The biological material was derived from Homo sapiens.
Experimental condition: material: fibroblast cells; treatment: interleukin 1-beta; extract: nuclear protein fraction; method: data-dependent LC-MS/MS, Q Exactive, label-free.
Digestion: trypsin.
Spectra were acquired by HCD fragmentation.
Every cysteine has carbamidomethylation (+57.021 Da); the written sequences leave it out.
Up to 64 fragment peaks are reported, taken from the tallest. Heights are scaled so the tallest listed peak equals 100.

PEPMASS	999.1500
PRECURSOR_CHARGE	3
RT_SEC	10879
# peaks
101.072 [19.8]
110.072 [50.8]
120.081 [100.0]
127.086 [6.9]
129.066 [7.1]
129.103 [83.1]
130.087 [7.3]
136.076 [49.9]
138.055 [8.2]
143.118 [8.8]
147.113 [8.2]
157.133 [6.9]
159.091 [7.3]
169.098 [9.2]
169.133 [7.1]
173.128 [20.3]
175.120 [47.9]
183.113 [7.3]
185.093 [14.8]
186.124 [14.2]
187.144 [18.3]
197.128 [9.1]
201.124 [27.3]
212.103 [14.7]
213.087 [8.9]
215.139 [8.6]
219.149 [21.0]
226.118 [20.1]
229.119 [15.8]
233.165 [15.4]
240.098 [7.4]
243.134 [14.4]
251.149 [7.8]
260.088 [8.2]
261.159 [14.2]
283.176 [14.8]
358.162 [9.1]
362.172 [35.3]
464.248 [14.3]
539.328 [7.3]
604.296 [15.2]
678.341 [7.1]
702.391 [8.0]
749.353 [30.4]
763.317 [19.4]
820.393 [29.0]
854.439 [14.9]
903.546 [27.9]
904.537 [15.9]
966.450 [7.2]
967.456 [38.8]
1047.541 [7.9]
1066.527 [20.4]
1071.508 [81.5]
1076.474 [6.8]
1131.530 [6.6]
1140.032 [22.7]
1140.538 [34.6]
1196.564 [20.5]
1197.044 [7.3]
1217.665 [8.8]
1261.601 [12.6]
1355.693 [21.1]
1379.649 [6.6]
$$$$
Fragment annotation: F immonium = 120.08 | y20^2+ = 1071.51 | H immonium = 110.07 | Y immonium = 136.08 | y1 = 175.12 | y10 = 967.46 | b3 = 362.17 | y21^2+ isotope = 1140.54 | y8 = 749.35 | y9 = 820.39 | int(DL-CO) = 201.12 | y21^2+ = 1140.03 | a2 = 219.15 | y22^2+ = 1196.56 | y11 = 1066.53 | Q immonium = 101.07 | int(PACRYD) = 763.32 | int(DL) = 229.12 | b5 = 604.30 | b7 = 854.44 | int(LE) = 243.13 | int(PA) = 169.10 | int(DLE) = 358.16 | int(LE-CO) = 215.14 | int(LH) = 251.15 | int(AG) = 129.07 | y21-NH3^2+ = 1131.53
Assignment: VFDLELHPACRYDALEVFAGSGTSGQR
Est. probability: 90%
Chemical formula: C131H199N37O42S | Error: -0.4 ppm | Matched intensity: 61% | From protein: Procollagen C-endopeptidase enhancer 1 (PCOLCE, Q15113) | Protein positions: 81-107 | Neutral mass: 2994.428 Da